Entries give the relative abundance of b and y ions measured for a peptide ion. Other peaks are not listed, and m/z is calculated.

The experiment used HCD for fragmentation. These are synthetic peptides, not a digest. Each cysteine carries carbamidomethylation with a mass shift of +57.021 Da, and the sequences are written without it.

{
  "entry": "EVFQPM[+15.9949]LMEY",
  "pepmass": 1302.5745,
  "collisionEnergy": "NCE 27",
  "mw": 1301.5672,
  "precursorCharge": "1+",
  "mz": [229.118, 376.187, 504.245, 555.248, 601.298, 748.333, 799.336, 861.417, 927.395, 992.458, 1074.464, 1121.501],
  "rel_int": [30, 30, 50, 20, 10, 50, 1000, 90, 30, 90, 10, 40],
  "assignment": ["b2", "b3", "b4", "y4", "b5", "b6", "y6", "b7", "y7", "b8", "y8", "b9"]
}

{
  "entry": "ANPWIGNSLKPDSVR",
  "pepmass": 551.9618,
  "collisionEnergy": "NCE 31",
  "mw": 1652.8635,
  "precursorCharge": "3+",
  "mz": [175.119, 186.087, 283.140, 287.153, 351.201, 361.219, 451.259, 476.246, 508.280, 536.791, 573.299, 593.333, 686.373, 701.394, 734.899, 814.478, 901.510, 1015.553, 1072.575, 1185.659, 1371.738],
  "rel_int": [60, 230, 20, 80, 40, 170, 30, 30, 50, 520, 740, 1000, 590, 170, 750, 60, 60, 30, 210, 110, 10],
  "assignment": ["y1", "b2", "b3", "y5++", "y6++", "y3", "y8++", "y4", "y9++", "y10++", "y5", "y11++", "y12++", "y6", "y13++", "y7", "y8", "y9", "y10", "y11", "y12"]
}

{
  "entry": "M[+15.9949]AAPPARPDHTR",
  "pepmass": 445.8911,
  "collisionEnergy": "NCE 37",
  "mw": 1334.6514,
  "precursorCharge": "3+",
  "mz": [175.119, 219.080, 276.167, 290.117, 313.156, 413.226, 426.725, 475.252, 523.778, 559.297, 594.815, 625.305, 852.443, 949.496],
  "rel_int": [270, 370, 40, 110, 20, 620, 40, 520, 1000, 230, 120, 220, 10, 30],
  "assignment": ["y1", "b2", "y2", "b3", "y5++", "y3", "y7++", "y8++", "y9++", "y10++", "y11++", "y5", "y7", "y8"]
}

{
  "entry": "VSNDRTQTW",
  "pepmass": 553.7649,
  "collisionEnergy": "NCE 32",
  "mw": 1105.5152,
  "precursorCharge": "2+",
  "mz": [187.108, 205.097, 306.145, 401.196, 434.203, 451.720, 572.279, 673.326, 691.352, 801.385, 806.379, 902.433, 920.422, 1007.454],
  "rel_int": [290, 540, 410, 30, 20, 50, 70, 80, 120, 490, 180, 480, 750, 1000],
  "assignment": ["b2", "y1", "y2", "b7++", "y3", "b8++", "b5", "b6", "y5", "b7", "y6", "b8", "y7", "y8"]
}

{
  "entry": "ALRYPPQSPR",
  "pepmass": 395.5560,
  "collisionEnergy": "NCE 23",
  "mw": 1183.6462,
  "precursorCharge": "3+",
  "mz": [175.119, 180.106, 185.128, 252.650, 272.172, 292.661, 301.176, 341.188, 341.230, 349.703, 359.204, 413.732, 422.719, 457.248, 487.262, 500.770, 504.293, 557.312, 584.315, 601.346, 681.368, 826.457],
  "rel_int": [80, 30, 30, 80, 150, 40, 1000, 140, 60, 320, 660, 180, 10, 40, 420, 260, 550, 100, 560, 70, 10, 30],
  "assignment": ["y1", "y3++", "b2", "b4++", "y2", "y5++", "b5++", "y6++", "b3", "b6++", "y3", "b7++", "y7++", "b8++", "y4", "y8++", "b4", "y9++", "y5", "b5", "y6", "b7"]
}

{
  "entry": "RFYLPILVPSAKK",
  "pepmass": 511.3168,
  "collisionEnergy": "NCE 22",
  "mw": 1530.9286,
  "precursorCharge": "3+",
  "mz": [265.668, 290.666, 315.203, 339.192, 371.745, 395.734, 433.277, 452.276, 467.240, 476.813, 501.810, 530.330, 580.324, 629.398, 742.482, 790.461, 855.566, 903.545, 952.619, 1002.614],
  "rel_int": [260, 20, 100, 350, 60, 90, 20, 420, 30, 120, 170, 1000, 250, 170, 180, 250, 20, 230, 10, 60],
  "assignment": ["y5++", "b4++", "y6++", "b5++", "y7++", "b6++", "y4", "b7++", "b3", "y9++", "b8++", "y5", "b4", "y6", "y7", "b6", "y8", "b7", "y9", "b8"]
}

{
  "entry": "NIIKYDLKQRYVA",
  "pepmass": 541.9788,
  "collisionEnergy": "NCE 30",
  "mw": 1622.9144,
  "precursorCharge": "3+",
  "mz": [189.123, 228.134, 341.218, 374.205, 382.724, 430.747, 439.266, 496.780, 508.288, 578.311, 632.377, 636.346, 642.359, 698.901, 718.406, 747.404, 755.443, 764.441, 767.941, 860.488, 877.525, 992.552, 1155.616],
  "rel_int": [20, 270, 70, 20, 110, 20, 630, 20, 60, 170, 10, 310, 370, 1000, 20, 260, 60, 90, 20, 20, 30, 50, 70],
  "assignment": ["y2", "b2", "b3", "b6++", "y6++", "b7++", "y7++", "y8++", "y4", "y9++", "b5", "y5", "y10++", "y11++", "b11++", "b6", "y12++", "y6", "b12++", "b7", "y7", "y8", "y9"]
}

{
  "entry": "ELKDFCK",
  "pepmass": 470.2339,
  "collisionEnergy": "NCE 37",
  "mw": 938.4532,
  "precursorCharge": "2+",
  "mz": [147.113, 243.134, 307.143, 349.171, 371.229, 405.713, 454.212, 486.256, 569.239, 633.324, 697.334, 793.355, 810.418],
  "rel_int": [430, 30, 1000, 190, 20, 60, 580, 50, 990, 40, 510, 30, 30],
  "assignment": ["y1", "b2", "y2", "y5++", "b3", "y6++", "y3", "b4", "y4", "b5", "y5", "b6", "y6"]
}